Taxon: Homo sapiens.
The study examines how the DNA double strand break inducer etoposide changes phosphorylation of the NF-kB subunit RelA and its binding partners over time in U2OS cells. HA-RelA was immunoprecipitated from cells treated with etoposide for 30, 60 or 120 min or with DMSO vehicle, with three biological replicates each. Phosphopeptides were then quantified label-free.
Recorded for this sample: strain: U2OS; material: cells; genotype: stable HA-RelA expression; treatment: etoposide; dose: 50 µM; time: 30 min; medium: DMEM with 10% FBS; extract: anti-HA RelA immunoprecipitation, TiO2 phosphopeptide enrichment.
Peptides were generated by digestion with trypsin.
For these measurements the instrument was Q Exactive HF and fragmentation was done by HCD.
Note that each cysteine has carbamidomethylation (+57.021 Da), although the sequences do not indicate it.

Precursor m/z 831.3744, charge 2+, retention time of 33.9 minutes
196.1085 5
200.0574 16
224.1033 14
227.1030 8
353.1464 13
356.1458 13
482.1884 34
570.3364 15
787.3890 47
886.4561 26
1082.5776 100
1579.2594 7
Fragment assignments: y5 (570.3364), y7 +GC (787.3890), y8 +V (886.4561), y10 +PV (1082.5776), b3-H3PO4 (224.1033), b4-H3PO4 (353.1464), b5-H3PO4 (482.1884), int. PE (227.1030), int. PEE (356.1458)
Best hit: GS(ph)PEEPVVGCPLGQR
Conf.: 90%
Theoretical neutral mass: 1660.7280 Da | Mass error: +3.7 ppm | Explained intensity: 91% | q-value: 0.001 | From protein: PWWP domain-containing DNA repair factor 3A (PWWP3A, Q2TAK8) | Organism: Homo sapiens